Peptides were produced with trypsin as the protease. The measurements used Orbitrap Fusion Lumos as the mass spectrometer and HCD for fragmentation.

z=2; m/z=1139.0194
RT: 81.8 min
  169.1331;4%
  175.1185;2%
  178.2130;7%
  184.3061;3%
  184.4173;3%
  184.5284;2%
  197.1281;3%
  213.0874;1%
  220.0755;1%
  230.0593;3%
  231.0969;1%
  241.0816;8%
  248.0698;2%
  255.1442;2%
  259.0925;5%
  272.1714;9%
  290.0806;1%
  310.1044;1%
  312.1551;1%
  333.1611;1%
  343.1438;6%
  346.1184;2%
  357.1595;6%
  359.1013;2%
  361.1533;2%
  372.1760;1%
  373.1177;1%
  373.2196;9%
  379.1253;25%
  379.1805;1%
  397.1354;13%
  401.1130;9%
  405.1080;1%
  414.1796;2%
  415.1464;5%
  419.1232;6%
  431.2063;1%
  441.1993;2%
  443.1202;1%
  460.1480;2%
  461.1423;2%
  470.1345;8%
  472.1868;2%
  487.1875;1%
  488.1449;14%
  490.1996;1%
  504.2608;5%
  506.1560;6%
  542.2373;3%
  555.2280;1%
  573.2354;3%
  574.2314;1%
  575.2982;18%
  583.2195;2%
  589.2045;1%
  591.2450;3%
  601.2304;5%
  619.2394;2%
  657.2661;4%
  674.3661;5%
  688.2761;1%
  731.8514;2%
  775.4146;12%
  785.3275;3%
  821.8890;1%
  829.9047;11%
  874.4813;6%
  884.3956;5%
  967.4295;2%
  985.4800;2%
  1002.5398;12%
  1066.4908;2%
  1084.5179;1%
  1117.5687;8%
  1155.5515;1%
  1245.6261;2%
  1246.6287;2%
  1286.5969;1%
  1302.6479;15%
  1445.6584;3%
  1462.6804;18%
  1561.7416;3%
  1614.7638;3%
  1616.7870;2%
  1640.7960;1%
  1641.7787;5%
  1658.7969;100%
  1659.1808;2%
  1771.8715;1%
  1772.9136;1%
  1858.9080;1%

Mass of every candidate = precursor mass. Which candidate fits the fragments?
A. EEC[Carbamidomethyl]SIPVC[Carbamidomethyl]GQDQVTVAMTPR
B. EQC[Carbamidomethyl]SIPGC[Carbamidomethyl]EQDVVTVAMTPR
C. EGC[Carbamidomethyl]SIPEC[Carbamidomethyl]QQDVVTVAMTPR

Choice A (EEC[Carbamidomethyl]SIPVC[Carbamidomethyl]GQDQVTVAMTPR). Ion types: b and y; matched: 22 for A, 8 for B and 8 for C.

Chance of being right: 99%
Ion assignments: y1 = 175.1185, y2 = 272.1714, y3 = 373.2196, y4 = 504.2608, y5 = 575.2982, y6 = 674.3661, y7 = 775.4146, y8 = 874.4813, y9 = 1002.5398, y10 = 1117.5687, y11 = 1245.6261, y12 = 1302.6479, y13 = 1462.6804, y14 = 1561.7416, y15 = 1658.7969, y15^2 = 829.9047, y16 = 1771.8715, y17 = 1858.9080, b2 = 259.0925, b3 = 419.1232, b4 = 506.1560, b5 = 619.2394, y2-NH3 = 255.1442, y13-NH3 = 1445.6584, y15-H2O = 1640.7960, y15-NH3 = 1641.7787, b2-H2O = 241.0816, b3-H2O = 401.1130, b4-H2O = 488.1449, b5-H2O = 601.2304, a2 = 231.0969, a5 = 591.2450, internal PV-CO = 169.1331, internal PV = 197.1281, internal C[Carbamidomethyl]S-CO = 220.0755, internal C[Carbamidomethyl]S-H2O = 230.0593, internal C[Carbamidomethyl]S = 248.0698, internal EC[Carbamidomethyl] = 290.0806, internal C[Carbamidomethyl]SI-H2O = 343.1438, internal C[Carbamidomethyl]GQ = 346.1184, internal PVC[Carbamidomethyl] = 357.1595, internal C[Carbamidomethyl]SI = 361.1533, internal PVC[Carbamidomethyl]G = 414.1796, internal C[Carbamidomethyl]GQD = 461.1423, internal EC[Carbamidomethyl]SI = 490.1996, internal PVC[Carbamidomethyl]GQ = 542.2373, internal PVC[Carbamidomethyl]GQD = 657.2661, y11 iso1 = 1246.6287